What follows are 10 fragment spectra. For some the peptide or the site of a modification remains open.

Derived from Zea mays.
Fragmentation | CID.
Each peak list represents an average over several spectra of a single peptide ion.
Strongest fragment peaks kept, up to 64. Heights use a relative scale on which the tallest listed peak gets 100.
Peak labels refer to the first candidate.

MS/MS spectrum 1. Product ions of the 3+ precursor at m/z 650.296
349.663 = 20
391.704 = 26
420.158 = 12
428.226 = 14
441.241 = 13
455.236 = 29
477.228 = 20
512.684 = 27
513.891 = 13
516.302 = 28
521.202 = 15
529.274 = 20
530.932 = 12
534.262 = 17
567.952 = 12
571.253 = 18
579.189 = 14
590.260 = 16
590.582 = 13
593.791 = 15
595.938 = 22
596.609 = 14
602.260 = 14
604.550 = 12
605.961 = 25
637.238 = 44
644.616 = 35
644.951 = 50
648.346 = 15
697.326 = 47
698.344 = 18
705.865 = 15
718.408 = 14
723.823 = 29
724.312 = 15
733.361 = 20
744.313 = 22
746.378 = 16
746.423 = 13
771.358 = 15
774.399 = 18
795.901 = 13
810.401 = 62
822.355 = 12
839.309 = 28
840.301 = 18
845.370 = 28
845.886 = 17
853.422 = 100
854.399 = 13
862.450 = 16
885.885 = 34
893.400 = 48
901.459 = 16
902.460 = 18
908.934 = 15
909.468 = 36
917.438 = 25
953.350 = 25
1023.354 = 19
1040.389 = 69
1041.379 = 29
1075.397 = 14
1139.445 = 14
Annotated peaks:
637.238  y5
839.309  y6
420.158  y6²⁺
953.350  y7
1040.389  y8
1139.445  y9
893.400  y15²⁺
595.938  y15³⁺
697.326  b6
810.401  b7
909.468  b8
455.236  b8²⁺
1023.354  y8-NH3
644.616  prec-NH3³⁺
534.262  int PIEHG
644.951  prec-NH3³⁺ isotope
840.301  y6 isotope
1041.379  y8 isotope
Match: YPIEHGIVSNW(ox)DDMEK - strong, 95%; or YPIEHGIVSNWDDM(ox)EK - very weak, 5%
Modified residues: oxidation on W11; Formula: C86H125N21O29S; Order taken from the database: P2-G6, D12-K16

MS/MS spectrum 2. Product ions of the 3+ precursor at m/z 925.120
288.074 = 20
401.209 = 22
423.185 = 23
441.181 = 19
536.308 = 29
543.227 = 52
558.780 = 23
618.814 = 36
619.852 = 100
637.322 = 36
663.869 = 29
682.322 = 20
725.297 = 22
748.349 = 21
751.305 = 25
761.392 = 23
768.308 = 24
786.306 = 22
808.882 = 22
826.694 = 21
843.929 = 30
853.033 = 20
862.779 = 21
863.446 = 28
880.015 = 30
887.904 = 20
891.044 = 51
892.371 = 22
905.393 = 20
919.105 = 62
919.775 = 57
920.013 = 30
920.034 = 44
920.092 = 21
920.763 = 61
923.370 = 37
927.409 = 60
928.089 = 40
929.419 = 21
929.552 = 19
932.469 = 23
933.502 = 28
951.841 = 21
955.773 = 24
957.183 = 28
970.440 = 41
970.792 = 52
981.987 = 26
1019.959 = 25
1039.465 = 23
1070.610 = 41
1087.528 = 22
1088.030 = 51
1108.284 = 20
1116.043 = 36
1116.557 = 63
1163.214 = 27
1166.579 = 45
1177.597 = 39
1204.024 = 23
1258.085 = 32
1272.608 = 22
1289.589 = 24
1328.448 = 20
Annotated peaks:
761.392  y6
1070.610  y9
619.852  y11²⁺
981.987  y19²⁺
1087.528  y21²⁺
1116.043  y22²⁺
543.227  b6
919.105  prec-H2O³⁺
1088.030  y21²⁺ isotope
1116.557  y22²⁺ isotope
Match: VGDGDVGPNTGGMGAYSPAPIVTDELKR - weak, 60%

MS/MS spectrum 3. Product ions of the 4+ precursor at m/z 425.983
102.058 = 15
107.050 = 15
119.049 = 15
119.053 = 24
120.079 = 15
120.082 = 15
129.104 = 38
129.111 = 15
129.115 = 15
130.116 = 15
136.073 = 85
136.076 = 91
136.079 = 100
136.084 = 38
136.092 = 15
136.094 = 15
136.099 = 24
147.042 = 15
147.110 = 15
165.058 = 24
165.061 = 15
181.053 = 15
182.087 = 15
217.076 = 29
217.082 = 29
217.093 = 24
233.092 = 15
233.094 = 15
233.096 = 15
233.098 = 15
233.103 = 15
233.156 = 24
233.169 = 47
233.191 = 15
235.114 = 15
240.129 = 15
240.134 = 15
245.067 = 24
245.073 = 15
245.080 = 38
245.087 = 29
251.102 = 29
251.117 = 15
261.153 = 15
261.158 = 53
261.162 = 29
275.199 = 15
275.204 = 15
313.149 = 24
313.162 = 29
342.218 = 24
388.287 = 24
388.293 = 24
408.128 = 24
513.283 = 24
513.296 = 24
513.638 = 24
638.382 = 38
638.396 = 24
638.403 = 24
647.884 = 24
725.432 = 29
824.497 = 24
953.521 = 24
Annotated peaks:
147.110  y1
275.204  y2
388.293  y3
638.382  y5
725.432  y6
824.497  y7
953.521  y8
513.283  y13³⁺
408.128  b3
129.104  y1-H2O
251.102  a2
136.076  immonium Y
Match: YDEIVKEVSSYLKK - very strong, 99%
Modified residues: none; Formula: C78H125N17O25; Source protein: Elongation factor 1-alpha (EF1A, Q41803); Order taken from the database: D2-E3, I4-K6, S10-Y11

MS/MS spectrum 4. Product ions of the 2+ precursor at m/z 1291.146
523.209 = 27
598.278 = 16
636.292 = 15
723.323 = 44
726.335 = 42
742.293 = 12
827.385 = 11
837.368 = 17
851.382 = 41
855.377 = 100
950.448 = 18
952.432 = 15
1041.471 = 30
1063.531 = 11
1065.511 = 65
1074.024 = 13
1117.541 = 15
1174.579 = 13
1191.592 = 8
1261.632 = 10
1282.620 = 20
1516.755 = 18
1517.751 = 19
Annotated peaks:
523.209  y4
636.292  y5
723.323  y6
851.382  y7
950.448  y8
1063.531  y9
1191.592  y10
1516.755  y13
1074.024  y18²⁺
1117.541  y19²⁺
598.278  b5
726.335  b6
855.377  b7
952.432  b8
1065.511  b9
1261.632  b11
837.368  b7-H2O
827.385  a7
1282.620  prec-NH3²⁺
1517.751  y13 isotope
Match: YALSYQEPIPVEQLVQSLC(cam)DTK - very strong, 99%
Modified residues: carbamidomethylation on C19; Formula: C115H181N27O38S; Order taken from the database: Y1-L3, P10-V11, C19-K22

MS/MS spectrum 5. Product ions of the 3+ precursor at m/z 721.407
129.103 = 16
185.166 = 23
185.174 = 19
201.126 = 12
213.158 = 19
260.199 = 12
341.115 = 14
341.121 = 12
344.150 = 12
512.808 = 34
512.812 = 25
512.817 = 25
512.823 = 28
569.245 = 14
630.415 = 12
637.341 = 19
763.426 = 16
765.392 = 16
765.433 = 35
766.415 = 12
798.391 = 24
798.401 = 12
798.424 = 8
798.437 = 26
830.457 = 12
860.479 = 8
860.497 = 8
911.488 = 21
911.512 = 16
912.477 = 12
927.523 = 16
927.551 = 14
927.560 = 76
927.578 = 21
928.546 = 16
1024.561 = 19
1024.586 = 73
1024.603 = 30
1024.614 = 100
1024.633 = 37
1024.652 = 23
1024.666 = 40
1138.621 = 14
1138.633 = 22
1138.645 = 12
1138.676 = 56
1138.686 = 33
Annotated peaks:
260.199  y2
630.415  y5
927.551  y8
1024.603  y9
512.808  y9²⁺
1138.645  y10
911.512  y16²⁺
213.158  b2
798.401  b7
911.488  b8
1024.561  b9
1138.621  b10
129.103  y1-H2O
185.166  a2
344.150  int DID
912.477  b8 isotope
928.546  y8 isotope
Match: VLQNDIDLLNPPAELEKLK - very strong, 99%
Modified residues: none; Formula: C97H164N24O31; Order taken from the database: V1-L2, N4-D7, P12-E14, L15-K17, L18-K19

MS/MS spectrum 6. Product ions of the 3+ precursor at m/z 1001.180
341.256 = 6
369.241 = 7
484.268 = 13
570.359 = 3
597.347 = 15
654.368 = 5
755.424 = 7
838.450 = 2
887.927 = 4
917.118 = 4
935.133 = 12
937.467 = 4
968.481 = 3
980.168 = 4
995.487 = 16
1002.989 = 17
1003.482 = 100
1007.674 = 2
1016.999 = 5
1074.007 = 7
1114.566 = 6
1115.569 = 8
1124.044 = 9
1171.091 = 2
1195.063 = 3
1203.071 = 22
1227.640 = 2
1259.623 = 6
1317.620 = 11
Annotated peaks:
1114.566  y11
887.927  y18²⁺
937.467  y19²⁺
1124.044  y23²⁺
1203.071  y25²⁺
1259.623  y26²⁺
935.133  y29³⁺
369.241  b4
484.268  b5
597.347  b6
654.368  b7
755.424  b8
1227.640  b13
838.450  b9-H2O
995.487  prec-NH3³⁺
Match: VVGIDLGTTNSAVAAM(ox)EGGKPTVVTNAEGAR - strong, 90%
Modified residues: oxidation on M16; Formula: C125H213N37O46S; Order taken from the database: G3-I4, T9-A12, A14-K20, P21-R31

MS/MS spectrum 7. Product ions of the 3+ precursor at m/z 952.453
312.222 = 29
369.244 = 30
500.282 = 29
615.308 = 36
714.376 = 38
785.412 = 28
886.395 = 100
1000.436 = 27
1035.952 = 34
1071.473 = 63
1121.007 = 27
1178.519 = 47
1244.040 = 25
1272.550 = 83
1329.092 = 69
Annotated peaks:
1000.436  y16²⁺
1035.952  y17²⁺
1071.473  y18²⁺
1121.007  y19²⁺
1178.519  y20²⁺
1244.040  y21²⁺
1272.550  y22²⁺
1329.092  y23²⁺
886.395  y23³⁺
312.222  b3
369.244  b4
500.282  b5
615.308  b6
714.376  b7
785.412  b8
Match: VVIGMDVAASEFYSDKDQTYDLNFK - strong, 90%
Modified residues: none; Formula: C128H191N29O43S; Source protein: Enolase 2 (ENO2, P42895); Order taken from the database: S10-K25

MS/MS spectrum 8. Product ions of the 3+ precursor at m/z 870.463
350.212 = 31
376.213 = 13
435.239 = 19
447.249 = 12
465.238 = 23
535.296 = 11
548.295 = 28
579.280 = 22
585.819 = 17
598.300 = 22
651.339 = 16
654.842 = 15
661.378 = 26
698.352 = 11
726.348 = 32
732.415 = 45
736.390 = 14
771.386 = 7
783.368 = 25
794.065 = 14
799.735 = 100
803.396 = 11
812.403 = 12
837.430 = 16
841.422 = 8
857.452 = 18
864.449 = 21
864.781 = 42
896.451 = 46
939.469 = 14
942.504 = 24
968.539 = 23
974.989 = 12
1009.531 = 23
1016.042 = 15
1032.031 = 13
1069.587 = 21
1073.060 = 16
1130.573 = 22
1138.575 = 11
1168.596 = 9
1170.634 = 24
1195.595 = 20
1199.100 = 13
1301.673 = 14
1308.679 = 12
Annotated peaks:
376.213  y3
447.249  y4
548.295  y5
661.378  y6
732.415  y7
435.239  y8²⁺
968.539  y9
1069.587  y10
535.296  y10²⁺
1170.634  y11
585.819  y11²⁺
1301.673  y12
651.339  y12²⁺
736.390  y14²⁺
857.452  y16²⁺
942.504  y18²⁺
1016.042  y19²⁺
1073.060  y20²⁺
1130.573  y21²⁺
1199.100  y22²⁺
799.735  y22³⁺
837.430  y23³⁺
350.212  b3
465.238  b4
579.280  b5
726.348  b6
783.368  b7
896.451  b8
1009.531  b9
1138.575  b10
1195.595  b11
598.300  b11²⁺
1308.679  b12
654.842  b12²⁺
939.469  b17²⁺
974.989  b18²⁺
812.403  b15-H2O²⁺
698.352  a6
864.449  prec-H2O³⁺
864.781  prec-NH3³⁺
Match: VIHDNFGIIEGLMTTVHAITATQK - very strong, 99%
Modified residues: none; Formula: C116H189N31O35S; Source protein: Glyceraldehyde-3-phosphate dehydrogenase 2, cytosolic (GAPC2, Q09054); Order taken from the database: T22-K24

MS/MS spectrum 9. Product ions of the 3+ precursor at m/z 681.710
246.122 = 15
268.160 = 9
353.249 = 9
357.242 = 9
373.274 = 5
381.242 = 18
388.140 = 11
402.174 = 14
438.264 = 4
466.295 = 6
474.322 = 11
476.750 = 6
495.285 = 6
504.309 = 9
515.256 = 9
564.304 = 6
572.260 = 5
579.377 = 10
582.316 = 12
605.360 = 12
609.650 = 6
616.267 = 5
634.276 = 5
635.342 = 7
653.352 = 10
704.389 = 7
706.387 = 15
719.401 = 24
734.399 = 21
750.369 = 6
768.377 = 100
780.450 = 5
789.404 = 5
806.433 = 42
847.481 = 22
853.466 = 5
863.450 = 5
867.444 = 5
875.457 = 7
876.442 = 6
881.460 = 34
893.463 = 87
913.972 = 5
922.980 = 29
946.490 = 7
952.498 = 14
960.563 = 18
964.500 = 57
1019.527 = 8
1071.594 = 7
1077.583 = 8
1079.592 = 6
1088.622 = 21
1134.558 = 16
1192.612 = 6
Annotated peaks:
373.274  y3
474.322  y4
605.360  y5
719.401  y6
806.433  y7
893.463  y8
964.500  y9
1077.583  y10
1192.612  y11
789.404  y16²⁺
922.980  y19²⁺
466.295  b5
579.377  b6
780.450  b9
1079.592  b12
875.457  y8-H2O
876.442  y8-NH3
946.490  y9-H2O
913.972  y19-H2O²⁺
268.160  int PGL
381.242  int PGLI
438.264  int PGLIG
495.285  int PGLIGG
Match: VVPGLIGGSADLASSNMTLLK - very strong, 99%
Modified residues: none; Formula: C89H155N23O29S; Source protein: Transketolase, chloroplastic (Q7SIC9); Order taken from the database: P3-L5, G7-S9, L19-K21

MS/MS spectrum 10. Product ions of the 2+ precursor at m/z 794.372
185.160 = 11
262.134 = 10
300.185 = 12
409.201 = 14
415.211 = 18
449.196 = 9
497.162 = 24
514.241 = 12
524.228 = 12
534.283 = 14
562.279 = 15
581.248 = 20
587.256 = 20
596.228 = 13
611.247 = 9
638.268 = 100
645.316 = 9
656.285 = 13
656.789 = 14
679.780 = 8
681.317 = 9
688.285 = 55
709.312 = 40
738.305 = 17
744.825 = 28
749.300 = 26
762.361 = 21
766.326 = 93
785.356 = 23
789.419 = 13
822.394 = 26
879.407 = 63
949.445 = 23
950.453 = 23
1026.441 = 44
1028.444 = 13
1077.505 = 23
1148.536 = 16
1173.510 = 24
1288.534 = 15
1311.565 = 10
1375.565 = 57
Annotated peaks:
262.134  y2
409.201  y3
524.228  y4
581.248  y5
638.268  y6
766.326  y7
879.407  y8
1026.441  y9
1173.510  y10
587.256  y10²⁺
1288.534  y11
1375.565  y12
688.285  y12²⁺
744.825  y13²⁺
300.185  b3
415.211  b4
562.279  b5
709.312  b6
822.394  b7
950.453  b8
749.300  y7-NH3
1311.565  y12-CH4SO
656.285  y12-CH4SO²⁺
645.316  b6-CH4SO
185.160  a2
534.283  a5
681.317  a6
762.361  prec-CH4SO²⁺
785.356  prec-H2O²⁺
497.162  int SDFM(ox)
656.789  y12-CH4SO²⁺ isotope
Match: VISDFM(ox)IQGGDFDK - very strong, 99%
Modified residues: oxidation on M6; Formula: C70H106N16O24S; Order taken from the database: D13-K14